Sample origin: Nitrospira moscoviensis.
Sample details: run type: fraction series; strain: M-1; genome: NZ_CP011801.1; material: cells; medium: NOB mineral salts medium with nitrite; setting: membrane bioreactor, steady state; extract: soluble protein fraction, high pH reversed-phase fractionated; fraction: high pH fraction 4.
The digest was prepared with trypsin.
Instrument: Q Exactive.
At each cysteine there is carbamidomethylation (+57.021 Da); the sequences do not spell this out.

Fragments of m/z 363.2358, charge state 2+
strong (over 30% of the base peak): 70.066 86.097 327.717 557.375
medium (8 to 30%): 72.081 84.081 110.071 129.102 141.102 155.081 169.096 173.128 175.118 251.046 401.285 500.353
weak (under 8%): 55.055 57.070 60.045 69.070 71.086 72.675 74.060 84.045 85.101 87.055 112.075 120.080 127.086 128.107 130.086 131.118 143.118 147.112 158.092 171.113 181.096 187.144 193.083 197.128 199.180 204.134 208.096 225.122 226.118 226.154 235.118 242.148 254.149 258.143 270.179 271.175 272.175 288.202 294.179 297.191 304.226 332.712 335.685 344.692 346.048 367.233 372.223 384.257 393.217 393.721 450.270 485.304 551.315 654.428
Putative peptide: APGVIIR (prob. 0.99)
Mods: none
Theoretical neutral mass: 724.4596 Da
Cleavages seen: 6 of 6
From protein: DNA-directed RNA polymerase subunit beta' (rpoC, A0A0K2G9J9)
Position in protein: 288-294
Fragment ions: 70.066 = imm(P), 72.081 = imm(V), 86.097 = imm(L/I), 127.086 = internal-PG-CO, 141.102 = a2, 155.081 = internal-PG, 158.092 = y1-NH3, 169.096 = b2, 175.118 = y1, 226.118 = b3, 254.149 = internal-PGV, 270.179 = internal-GVI, 271.175 = y2-NH3, 288.202 = y2, 327.717 = y6²⁺, 367.233 = internal-PGVI, 384.257 = y3-NH3, 401.285 = y3, 500.353 = y4, 557.375 = y5, 654.428 = y6